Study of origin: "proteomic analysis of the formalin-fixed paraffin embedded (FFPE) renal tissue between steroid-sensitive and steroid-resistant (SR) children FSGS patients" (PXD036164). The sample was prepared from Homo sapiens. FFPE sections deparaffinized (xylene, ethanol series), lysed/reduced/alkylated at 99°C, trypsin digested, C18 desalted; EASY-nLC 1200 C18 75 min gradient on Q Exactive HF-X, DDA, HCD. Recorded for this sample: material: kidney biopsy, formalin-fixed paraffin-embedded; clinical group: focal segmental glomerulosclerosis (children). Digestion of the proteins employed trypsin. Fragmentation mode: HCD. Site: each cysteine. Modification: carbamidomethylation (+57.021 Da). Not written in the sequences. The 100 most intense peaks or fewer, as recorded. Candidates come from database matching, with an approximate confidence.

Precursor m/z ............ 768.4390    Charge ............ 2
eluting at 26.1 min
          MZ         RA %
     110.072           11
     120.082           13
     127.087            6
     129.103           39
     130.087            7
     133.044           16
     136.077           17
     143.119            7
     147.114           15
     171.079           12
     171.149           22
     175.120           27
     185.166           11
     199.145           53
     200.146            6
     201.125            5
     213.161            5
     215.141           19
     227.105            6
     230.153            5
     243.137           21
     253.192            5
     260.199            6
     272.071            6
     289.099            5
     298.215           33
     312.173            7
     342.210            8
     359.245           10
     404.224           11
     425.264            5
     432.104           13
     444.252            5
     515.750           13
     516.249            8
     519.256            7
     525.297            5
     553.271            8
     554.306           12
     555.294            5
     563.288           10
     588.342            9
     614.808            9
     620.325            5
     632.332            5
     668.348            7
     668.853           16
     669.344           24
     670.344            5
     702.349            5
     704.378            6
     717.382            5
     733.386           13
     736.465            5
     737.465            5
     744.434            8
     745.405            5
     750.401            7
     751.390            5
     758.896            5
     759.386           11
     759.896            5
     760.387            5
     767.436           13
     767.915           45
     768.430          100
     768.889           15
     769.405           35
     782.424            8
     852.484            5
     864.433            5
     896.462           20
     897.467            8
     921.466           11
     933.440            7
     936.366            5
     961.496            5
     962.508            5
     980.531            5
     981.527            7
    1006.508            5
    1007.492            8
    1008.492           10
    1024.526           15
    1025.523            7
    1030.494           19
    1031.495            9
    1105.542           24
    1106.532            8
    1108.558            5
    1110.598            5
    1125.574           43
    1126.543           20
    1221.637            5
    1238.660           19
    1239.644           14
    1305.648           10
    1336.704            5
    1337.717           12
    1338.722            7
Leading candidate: VVVITQNIDELHR
Confidence in the match: 0.99
Modified residues: none
Precursor mass error: +10.9 ppm
Bond coverage: 10 of 12
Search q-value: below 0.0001
Protein: NAD-dependent protein deacylase sirtuin-5, mitochondrial (SIRT5, Q9NXA8)
Protein positions: 135-147
Taxon: Homo sapiens
Measured neutral mass: 1534.863 Da
Annotation:
110.072 immonium H
171.149 a2
175.120 y1
199.145 b2
200.146 b2+i
298.215 b3
425.264 y3
554.306 y4
563.288 y9(2+)
669.344 y5
670.344 y5+i
768.430 prec(2+)
782.424 y6
896.462 y7
897.467 y7+i
1006.508 y8-H2O
1007.492 y8-NH3
1008.492 y8-NH3+i
1024.526 y8
1025.523 y8+i
1108.558 y9-NH3
1125.574 y9
1221.637 y10-NH3
1238.660 y10
1337.717 y11
1338.722 y11+i